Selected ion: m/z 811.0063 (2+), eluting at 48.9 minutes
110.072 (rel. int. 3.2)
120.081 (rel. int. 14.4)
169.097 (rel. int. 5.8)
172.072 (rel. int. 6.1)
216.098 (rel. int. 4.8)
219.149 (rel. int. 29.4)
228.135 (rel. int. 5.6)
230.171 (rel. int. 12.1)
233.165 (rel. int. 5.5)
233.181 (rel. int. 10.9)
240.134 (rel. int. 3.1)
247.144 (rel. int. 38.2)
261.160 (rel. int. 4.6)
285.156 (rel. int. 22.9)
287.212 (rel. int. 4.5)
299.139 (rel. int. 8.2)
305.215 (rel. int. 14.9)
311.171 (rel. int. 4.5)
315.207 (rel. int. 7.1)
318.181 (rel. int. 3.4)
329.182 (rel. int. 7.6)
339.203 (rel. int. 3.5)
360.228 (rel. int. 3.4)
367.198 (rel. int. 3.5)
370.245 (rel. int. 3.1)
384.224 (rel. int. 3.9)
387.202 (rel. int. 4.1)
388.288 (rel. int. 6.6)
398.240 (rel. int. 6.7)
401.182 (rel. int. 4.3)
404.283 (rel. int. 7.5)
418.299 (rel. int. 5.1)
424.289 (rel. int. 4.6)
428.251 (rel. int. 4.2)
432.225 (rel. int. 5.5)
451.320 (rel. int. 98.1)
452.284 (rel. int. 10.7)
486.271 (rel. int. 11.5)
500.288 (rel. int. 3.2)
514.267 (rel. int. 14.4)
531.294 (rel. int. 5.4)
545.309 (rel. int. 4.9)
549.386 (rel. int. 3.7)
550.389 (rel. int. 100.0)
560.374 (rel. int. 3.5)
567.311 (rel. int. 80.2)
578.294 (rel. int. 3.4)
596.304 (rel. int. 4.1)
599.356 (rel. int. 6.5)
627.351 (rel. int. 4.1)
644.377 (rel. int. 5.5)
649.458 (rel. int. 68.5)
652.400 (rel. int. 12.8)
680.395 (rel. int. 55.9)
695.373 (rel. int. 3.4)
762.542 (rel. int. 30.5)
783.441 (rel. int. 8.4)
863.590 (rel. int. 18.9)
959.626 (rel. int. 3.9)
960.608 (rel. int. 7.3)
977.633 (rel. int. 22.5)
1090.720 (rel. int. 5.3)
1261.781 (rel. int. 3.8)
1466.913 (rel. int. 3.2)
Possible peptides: {"VFIGNLNTLVVK[TMTpro]": "confident, 99%"}
Modifications: a TMTpro tag on K12
Chemical formula: C70[13C]7H130N16[15N]2O19
Share of listed intensity explained: 64%
Residues the ladder does not order: V1-F2, G4-N5
Labelled peaks: {"immonium F": 120.081, "int(GN)": 172.072, "int(NT)": 216.098, "a2": 219.149, "int(NL)": 228.135, "int(FI-CO)": 233.165, "b2": 247.144, "int(FI)": 261.160, "int(IGN)": 285.156, "intact tag": 305.215, "int(LNT-H2O)": 311.171, "int(FIG)": 318.181, "int(LNT)": 329.182, "b3": 360.228, "int(IGNL)": 398.240, "int(NTLV)": 428.251, "int(FIGN)": 432.225, "y1": 451.320, "b5-NH3": 514.267, "b5": 531.294, "y2": 550.389, "b6-NH3": 627.351, "b6": 644.377, "y3": 649.458, "y4": 762.542, "y5": 863.590, "y6-H2O": 959.626, "y6-NH3": 960.608, "y6": 977.633, "y7": 1090.720, "y9": 1261.781}

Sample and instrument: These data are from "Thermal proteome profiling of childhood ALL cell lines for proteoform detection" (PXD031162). The origin of the sample is Homo sapiens. Sample conditions: material: cells; health: childhood B cell precursor acute lymphoblastic leukemia; extract: soluble protein after heat treatment; fraction: 56. Digest: trypsin. Peptides were fragmented with HCD and the spectra were recorded on Q Exactive HF.